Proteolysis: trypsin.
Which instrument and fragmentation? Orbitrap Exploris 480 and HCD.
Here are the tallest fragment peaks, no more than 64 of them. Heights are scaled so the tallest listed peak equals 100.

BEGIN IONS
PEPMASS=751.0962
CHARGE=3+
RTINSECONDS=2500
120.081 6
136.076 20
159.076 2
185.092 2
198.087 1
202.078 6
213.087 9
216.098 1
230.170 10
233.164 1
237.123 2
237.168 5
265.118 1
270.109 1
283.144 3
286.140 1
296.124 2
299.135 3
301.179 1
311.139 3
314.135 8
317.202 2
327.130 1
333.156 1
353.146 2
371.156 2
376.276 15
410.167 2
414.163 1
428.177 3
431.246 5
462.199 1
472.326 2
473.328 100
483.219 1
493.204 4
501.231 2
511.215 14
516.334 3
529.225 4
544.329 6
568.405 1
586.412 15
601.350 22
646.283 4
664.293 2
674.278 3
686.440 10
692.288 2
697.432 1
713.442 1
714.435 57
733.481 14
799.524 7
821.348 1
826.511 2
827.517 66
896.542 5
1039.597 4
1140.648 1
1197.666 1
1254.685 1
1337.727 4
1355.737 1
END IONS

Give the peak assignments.
immonium F = 120.081; immonium Y = 136.076; TG internal = 159.076; PD-CO internal = 185.092; TGG-H2O internal = 198.087; PD internal = 213.087; TGG internal = 216.098; intact tag = 230.170; TY-CO internal = 237.123; y2++ = 237.168; TY internal = 265.118; YF-CO internal = 283.144; PDT-H2O internal = 296.124; YF internal = 311.139; PDT internal = 314.135; b1+ = 317.202; PDTG internal = 371.156; y1+ = 376.276; PDTGG internal = 428.177; b2+ = 431.246; y2+ = 473.328; a3+ = 516.334; PDTGGT internal = 529.225; b3+ = 544.329; y3-H2O+ = 568.405; y3+ = 586.412; b4+ = 601.350; a5+ = 686.440; b5+ = 714.435; y4+ = 733.481; a6+ = 799.524; b6+ = 827.517; y5+ = 896.542; b8+ = 1039.597; b9+ = 1140.648; b10+ = 1197.666; b11+ = 1254.685; b12-H2O+ = 1337.727; b12+ = 1355.737

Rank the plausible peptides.
(tmt)-SNIGLIPDTGGTYFLPK(tmt)
Conf.: 99%

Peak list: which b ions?
b1, b2, b3, b4, b5, b6, b8, b9, b10, b11 and b12.